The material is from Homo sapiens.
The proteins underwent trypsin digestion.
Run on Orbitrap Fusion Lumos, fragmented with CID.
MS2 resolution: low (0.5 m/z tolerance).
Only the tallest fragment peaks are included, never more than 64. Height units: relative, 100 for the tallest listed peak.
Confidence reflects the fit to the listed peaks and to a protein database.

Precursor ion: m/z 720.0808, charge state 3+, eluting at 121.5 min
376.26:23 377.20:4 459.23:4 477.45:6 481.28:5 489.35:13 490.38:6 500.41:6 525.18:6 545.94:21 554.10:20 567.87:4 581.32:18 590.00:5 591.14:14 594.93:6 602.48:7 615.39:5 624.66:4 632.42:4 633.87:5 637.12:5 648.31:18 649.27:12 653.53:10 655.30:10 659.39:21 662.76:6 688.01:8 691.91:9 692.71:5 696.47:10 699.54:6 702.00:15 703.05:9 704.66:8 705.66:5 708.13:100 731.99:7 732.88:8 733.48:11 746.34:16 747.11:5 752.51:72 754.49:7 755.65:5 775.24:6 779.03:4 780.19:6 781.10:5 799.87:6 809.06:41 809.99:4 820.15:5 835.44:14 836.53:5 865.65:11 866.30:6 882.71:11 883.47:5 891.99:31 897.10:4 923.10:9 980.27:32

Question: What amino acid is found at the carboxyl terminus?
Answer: Lysine, written K.

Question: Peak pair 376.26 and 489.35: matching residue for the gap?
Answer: The gap amounts to 113.09; the matching residue is leucine or isoleucine (L/I) at residue mass 113.08.

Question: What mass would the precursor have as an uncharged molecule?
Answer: Subtract 1.00728 from the m/z and multiply the result by 3: 2157.221 Da.

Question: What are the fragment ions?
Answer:
ion	m/z
y1 +K[+229.1629]	376.26
y2 +L	489.35
y4 +DE	733.48
y5^2 +K[+229.1629]	545.94
y7^2 +NI	659.39
y8^2 +W	752.51
y9^2 +I	809.06
y10^2 +L	865.65
y11^2 +D	923.10
y12^2 +N	980.27
y13^3 +Q	696.47
b6	655.30
b12^2	835.44
b13^2 +L	891.99
y1 M+1	377.20

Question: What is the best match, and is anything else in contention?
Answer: {"AQNDLIWNIK[+229.1629]DELK[+229.1629]": 0.99}

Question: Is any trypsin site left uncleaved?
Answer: It contains 1, located after K10.

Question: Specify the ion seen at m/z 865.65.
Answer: For m/z 865.65, the assignment is y10^2: the last 10 residues (LIWNIKDELK), charge 2+.

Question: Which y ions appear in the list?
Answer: y1, y2, y4, y5, y7, y8, y9, y10, y11, y12 and y13.

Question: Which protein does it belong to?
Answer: Poly [ADP-ribose] polymerase 1 (PARP1, P09874), residues 240 to 253.